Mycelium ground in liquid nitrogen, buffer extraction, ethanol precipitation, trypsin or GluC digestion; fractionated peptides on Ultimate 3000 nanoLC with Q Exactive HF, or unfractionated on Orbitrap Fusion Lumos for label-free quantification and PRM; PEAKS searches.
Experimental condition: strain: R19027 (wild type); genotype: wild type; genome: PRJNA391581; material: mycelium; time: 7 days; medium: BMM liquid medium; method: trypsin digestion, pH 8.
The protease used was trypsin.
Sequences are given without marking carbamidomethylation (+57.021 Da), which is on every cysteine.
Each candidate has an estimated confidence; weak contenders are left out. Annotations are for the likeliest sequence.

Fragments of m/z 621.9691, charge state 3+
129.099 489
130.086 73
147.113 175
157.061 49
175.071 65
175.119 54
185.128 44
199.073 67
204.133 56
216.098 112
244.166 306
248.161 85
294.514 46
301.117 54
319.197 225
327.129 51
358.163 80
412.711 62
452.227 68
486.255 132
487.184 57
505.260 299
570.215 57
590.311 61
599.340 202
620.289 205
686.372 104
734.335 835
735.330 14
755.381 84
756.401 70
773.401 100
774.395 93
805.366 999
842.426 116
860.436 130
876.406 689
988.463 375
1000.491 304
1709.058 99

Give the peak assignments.
147.11 y1 | 248.16 y2 | 319.20 y3 | 505.26 y5 | 620.29 y6 | 734.34 y7 | 805.37 y8 | 876.41 y9 | 486.26 b4 | 599.34 b5 | 686.37 b6 | 773.40 b7 | 860.44 b8 | 130.09 y1-NH3 | 842.43 b8-H2O | 157.06 SS-H2O internal | 175.07 SS internal | 216.10 SQ internal | 301.12 AND internal | 358.16 IDE internal

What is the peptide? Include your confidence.
  KIDELSSSQAANDADATK - 99%